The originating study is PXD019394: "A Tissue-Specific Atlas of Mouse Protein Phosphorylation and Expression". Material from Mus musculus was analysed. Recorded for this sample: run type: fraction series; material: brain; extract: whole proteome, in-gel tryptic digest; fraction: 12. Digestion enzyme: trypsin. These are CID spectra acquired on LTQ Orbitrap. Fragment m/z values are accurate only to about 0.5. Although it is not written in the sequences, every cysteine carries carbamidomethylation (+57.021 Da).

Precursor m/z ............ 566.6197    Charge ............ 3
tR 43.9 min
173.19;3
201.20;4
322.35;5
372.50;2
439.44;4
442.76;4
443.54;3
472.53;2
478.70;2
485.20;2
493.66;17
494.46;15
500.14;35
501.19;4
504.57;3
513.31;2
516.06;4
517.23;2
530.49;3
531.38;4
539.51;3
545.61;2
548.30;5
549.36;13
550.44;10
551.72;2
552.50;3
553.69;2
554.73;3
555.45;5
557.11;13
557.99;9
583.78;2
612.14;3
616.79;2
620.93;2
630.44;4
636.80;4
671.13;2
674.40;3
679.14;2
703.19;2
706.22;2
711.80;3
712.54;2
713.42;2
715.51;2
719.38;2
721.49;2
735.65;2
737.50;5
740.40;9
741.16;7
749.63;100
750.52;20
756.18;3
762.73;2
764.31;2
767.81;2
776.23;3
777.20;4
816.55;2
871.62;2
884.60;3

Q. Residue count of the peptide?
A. 15 amino acid residues.

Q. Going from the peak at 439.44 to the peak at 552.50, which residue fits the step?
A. The gap is 113.06, which matches leucine or isoleucine (L/I), residue mass 113.08.

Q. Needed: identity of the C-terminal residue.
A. K = lysine.

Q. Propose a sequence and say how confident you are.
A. TVPQSSLTM[Oxidation]GQLYEK
Est. probability: 99%

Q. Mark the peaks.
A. 439.44 y3, 552.50 y4, 737.50 y6, 884.60 y7, 442.76 y7^2+, 493.66 y8^2+, 749.63 y13^2+, 201.20 b2, 630.44 b12^2+, 740.40 y13-H2O^2+, 173.19 a2

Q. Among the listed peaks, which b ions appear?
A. b2 and b12.